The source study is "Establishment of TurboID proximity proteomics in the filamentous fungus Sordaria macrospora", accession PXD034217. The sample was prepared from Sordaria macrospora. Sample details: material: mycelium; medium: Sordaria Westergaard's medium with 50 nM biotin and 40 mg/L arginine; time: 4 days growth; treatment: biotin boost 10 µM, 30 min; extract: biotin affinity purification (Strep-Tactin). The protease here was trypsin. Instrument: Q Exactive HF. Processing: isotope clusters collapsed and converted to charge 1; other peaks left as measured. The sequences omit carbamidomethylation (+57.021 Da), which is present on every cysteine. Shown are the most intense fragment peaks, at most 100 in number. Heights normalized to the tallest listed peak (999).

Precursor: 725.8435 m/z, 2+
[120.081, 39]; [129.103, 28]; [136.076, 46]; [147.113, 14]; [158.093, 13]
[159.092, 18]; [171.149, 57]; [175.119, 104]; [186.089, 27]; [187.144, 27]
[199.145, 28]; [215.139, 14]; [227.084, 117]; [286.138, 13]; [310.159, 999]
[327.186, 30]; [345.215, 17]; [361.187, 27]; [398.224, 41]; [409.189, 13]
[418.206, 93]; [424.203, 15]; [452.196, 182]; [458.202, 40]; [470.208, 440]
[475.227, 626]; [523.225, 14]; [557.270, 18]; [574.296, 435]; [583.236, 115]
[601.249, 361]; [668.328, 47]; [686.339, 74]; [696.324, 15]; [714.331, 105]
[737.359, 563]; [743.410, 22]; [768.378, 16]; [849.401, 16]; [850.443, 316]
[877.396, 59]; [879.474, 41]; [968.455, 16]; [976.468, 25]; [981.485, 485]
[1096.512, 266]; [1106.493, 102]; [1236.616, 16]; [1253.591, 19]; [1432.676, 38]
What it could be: {"K[Biotin]DMLYVGGGER": "probable, 90%"}
Formula: C62H99N17O19S2 | Calculated mass: 1449.6745 Da | Error: -1.4 ppm | Intensity explained: 71% | Bonds covered: 9 of 10 | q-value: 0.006 | From protein: Uncharacterized protein (SMACR_08935, A0A8S8ZPW9) | Protein positions: 265-275 | Taxon: Sordaria macrospora | Measured neutral mass: 1449.672 Da | Stretches of unproven order: G9-E10
Marked peaks: {"imm Y": 136.076, "y1-NH3": 158.093, "y1": 175.119, "a1": 327.186, "y3": 361.187, "y4": 418.206, "b2-H2O": 452.196, "y5-NH3": 458.202, "b2": 470.208, "y5": 475.227, "DMLY internal": 523.225, "y6-NH3": 557.270, "y6": 574.296, "b3-H2O": 583.236, "b3": 601.249, "a4": 686.339, "b4-H2O": 696.324, "b4": 714.331, "y7": 737.359, "a5": 849.401, "y8": 850.443, "b5": 877.396, "b6": 976.468, "y9": 981.485, "y10": 1096.512}